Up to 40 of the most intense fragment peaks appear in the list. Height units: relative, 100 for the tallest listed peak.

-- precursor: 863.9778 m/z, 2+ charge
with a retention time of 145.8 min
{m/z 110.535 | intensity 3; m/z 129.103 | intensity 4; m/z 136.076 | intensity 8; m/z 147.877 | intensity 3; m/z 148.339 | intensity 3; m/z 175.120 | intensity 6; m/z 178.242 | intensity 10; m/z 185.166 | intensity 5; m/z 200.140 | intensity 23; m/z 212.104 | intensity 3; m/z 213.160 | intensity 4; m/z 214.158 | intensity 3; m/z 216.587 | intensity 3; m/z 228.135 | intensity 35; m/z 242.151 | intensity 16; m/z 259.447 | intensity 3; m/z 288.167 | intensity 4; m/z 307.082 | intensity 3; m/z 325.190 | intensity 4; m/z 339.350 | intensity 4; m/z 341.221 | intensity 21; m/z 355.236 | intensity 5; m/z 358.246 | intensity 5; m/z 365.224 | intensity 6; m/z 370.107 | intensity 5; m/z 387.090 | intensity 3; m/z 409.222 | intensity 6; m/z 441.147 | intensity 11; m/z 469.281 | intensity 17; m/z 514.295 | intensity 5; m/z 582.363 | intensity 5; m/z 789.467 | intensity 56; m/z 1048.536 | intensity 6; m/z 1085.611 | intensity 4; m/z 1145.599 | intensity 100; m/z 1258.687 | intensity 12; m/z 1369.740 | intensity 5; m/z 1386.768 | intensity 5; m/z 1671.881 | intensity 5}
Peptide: NIIQIPSGN[+0.9840]GPIISFR (confidence 98%)
Modified residues: deamidation on N9 | Elemental formula: C78H127N21O23 | Calculated mass: 1725.9414 Da | Error: -0.2 ppm | Backbone bonds with an ion: 7 of 15 | Measured neutral mass: 1725.941 Da
Interpreted peaks:
| m/z | ion |
|---|---|
| 1145.599 | y11 |
| 789.467 | y7 |
| 228.135 | b2 |
| 200.140 | a2 |
| 341.221 | b3 |
| 469.281 | b4 |
| 242.151 | int. IQ |
| 1258.687 | y12 |
| 409.222 | y3 |
| 175.120 | y1 |
| 355.236 | int. IIQ |
| 582.363 | b5 |
| 214.158 | int. IQ-CO |

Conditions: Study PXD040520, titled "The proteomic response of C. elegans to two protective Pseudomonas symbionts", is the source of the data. Material from Caenorhabditis elegans was analysed. About 1,500 worms per replicate were lysed with SDS/guanidinium buffer, sonicated with glass beads, reduced, alkylated and digested by SP3. Label-free DDA HCD nanoLC-MS/MS used a 2 h gradient on a 50 cm C18 column with an Orbitrap Fusion Lumos. Recorded for this sample: material: whole body; genotype: wild type; treatment: Pseudomonas lurida MYb11; time: 12 h post L4 (young adult); medium: peptone-free medium plates. Protease for the digest: trypsin. Fragmentation: HCD; instrument: Orbitrap Fusion Lumos.